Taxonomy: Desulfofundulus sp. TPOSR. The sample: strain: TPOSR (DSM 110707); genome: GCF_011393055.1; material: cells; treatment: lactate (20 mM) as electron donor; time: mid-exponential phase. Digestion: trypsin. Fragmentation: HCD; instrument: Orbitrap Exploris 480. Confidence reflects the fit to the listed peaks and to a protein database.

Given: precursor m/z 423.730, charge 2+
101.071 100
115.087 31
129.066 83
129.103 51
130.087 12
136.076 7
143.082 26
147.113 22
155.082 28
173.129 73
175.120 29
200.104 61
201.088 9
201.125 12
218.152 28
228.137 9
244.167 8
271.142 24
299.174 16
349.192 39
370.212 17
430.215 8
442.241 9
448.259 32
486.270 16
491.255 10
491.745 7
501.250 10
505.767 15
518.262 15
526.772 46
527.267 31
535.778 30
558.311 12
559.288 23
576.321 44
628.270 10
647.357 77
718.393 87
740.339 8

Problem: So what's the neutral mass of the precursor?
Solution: 845.445 Da, from (m/z − 1.00728) × 2.

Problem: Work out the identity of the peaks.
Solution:
  147.113 y1 +K
  218.152 y2 +A
  349.192 y3 +M
  448.259 y4 +V
  576.321 y5 +Q
  647.357 y6 +A
  718.393 y7 +A
  129.066 b2 +GA
  200.104 b3 +A
  271.142 b4 +A
  129.103 y1-18
  130.087 y1-17
  201.125 y2-17
  559.288 y5-17
  101.071 a2
  115.087 int(AA-28)
  143.082 int(AA)
  228.137 int(QV)
  299.174 int(AQV)
  370.212 int(AAQV)
  430.215 int(AQVM)

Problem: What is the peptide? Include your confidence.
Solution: GAAAQVMAK
Estimated probability: 99%
Alternative assignments: nothing close